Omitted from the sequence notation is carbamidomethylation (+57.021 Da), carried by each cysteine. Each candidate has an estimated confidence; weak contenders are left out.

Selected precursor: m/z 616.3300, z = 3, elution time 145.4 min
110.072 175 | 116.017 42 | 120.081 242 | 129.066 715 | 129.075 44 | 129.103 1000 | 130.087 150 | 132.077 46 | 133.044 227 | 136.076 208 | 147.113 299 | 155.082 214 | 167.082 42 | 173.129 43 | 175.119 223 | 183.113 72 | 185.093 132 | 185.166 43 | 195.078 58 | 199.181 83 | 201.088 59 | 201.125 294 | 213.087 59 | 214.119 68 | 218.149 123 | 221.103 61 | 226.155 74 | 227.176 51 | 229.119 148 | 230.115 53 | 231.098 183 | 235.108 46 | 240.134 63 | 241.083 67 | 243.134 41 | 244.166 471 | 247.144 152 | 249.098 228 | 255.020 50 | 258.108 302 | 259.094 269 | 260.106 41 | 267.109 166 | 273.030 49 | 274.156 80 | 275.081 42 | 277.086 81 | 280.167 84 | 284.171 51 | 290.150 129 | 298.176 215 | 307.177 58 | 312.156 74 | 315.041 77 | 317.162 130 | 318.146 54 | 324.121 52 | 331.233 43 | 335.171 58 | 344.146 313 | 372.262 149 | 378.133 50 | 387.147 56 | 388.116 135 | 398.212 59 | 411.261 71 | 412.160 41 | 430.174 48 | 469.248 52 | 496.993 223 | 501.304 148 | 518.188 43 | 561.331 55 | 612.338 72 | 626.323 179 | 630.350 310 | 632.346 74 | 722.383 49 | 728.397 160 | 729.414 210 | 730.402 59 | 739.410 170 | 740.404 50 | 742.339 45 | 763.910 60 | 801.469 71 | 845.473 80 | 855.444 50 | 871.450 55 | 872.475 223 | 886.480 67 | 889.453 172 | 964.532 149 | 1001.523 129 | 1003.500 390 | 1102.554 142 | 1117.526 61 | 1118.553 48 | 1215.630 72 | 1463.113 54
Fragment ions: 147.113 (y(1) +K); 244.166 (y(2) +P); 372.262 (y(3) +K); 501.304 (y(4) +E); 630.350 (y(5) +E); 729.414 (y(6) +V); 889.453 (y(7) +C); 1003.500 (y(8) +N); 1102.554 (y(9) +V); 1215.630 (y(10) +I); 335.171 (b(2) +[Carbamyl]-KY); 632.346 (b(5) +PSI); 1118.553 (b(9)); 129.103 (y(1)-H2O); 130.087 (y(1)-NH3); 226.155 (y(2)-H2O); 612.338 (y(5)-H2O); 871.450 (y(7)-H2O); 317.162 (b(2)-H2O); 318.146 (b(2)-NH3); 728.397 (b(6)-NH3); 307.177 (a(2)); 280.167 (int PSI-H2O); 298.176 (int PSI); 411.261 (int PSII); 133.044 (imm. C(cam)); 136.076 (imm. Y)
Match: [Carbamyl]-KYPSIIVNCVEEKPK
Estimated confidence: 99%
Formula: C82H135N21O25S
Precursor error: +1.2 ppm
Bond coverage: 11 of 14
Protein match: 5'-3' exoribonuclease 2 (XRN2, Q9H0D6)
Position in protein: 13-27
Taxon: Homo sapiens
Residues whose order the peaks leave open: K1-Y2, P3-I5

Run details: Sample origin: Homo sapiens. The sample: strain: HEK293T; material: cells; method: Q Exactive, data-dependent MS/MS. Proteolysis was carried out with trypsin. How were the ions fragmented? By HCD.